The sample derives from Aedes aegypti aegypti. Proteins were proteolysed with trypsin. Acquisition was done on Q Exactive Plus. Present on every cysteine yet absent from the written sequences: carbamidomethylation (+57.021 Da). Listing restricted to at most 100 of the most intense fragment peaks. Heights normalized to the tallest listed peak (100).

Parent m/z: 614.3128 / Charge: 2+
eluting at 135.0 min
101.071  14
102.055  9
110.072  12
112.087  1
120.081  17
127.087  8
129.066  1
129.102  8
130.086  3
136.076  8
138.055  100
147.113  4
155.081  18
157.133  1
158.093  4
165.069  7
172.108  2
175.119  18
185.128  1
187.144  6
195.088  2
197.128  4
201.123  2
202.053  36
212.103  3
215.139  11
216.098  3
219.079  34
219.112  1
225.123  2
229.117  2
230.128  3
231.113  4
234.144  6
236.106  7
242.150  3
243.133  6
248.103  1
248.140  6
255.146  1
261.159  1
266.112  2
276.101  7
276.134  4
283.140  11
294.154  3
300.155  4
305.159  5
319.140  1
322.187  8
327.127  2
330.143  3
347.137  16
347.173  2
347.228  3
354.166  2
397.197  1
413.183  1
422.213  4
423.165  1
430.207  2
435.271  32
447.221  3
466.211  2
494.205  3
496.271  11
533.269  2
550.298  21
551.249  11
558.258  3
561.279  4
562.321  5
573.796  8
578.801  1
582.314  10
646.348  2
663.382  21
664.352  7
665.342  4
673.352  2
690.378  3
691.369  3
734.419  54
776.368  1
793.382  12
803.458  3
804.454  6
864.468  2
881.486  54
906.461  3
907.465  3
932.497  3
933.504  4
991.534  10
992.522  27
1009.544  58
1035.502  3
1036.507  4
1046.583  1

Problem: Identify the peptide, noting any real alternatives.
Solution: AM(ox)QFALDLFR
Estimated confidence: confident, 99%

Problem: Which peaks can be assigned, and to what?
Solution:
Imm-Q: 101.071
Imm-R-NH3: 112.087
Imm-F: 120.081
b2-CH4SO: 155.081
internal AL-CO: 157.133
y1-NH3: 158.093
y1: 175.119
internal AL: 185.128
internal LD-CO: 201.123
b2: 219.079
internal FA: 219.112
internal LD: 229.117
internal QF-CO: 248.140
internal LF: 261.159
internal M(ox)Q: 276.101
internal QF: 276.134
b3-CH4SO: 283.140
internal ALD: 300.155
y2-NH3: 305.159
a3: 319.140
y2: 322.187
b3: 347.137
internal QFA: 347.173
b4-CH4SO: 430.207
y3: 435.271
internal FALD: 447.221
a4: 466.211
b4: 494.205
y8-H2O^2+: 496.271
y4-NH3: 533.269
y4: 550.298
precursor-CH4SO^2+: 582.314
y5: 663.382
y6: 734.419
y7-NH3: 864.468
y7: 881.486
y8-H2O: 991.534
y8-NH3: 992.522
y8: 1009.544
b9-H2O: 1035.502

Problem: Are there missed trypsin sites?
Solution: No.

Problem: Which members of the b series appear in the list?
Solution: b2, b3 and b4.

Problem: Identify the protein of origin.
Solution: Serpin domain-containing protein (5565795, A0A903VC69), residues 121 to 130; number of other genes with the same peptide: 3.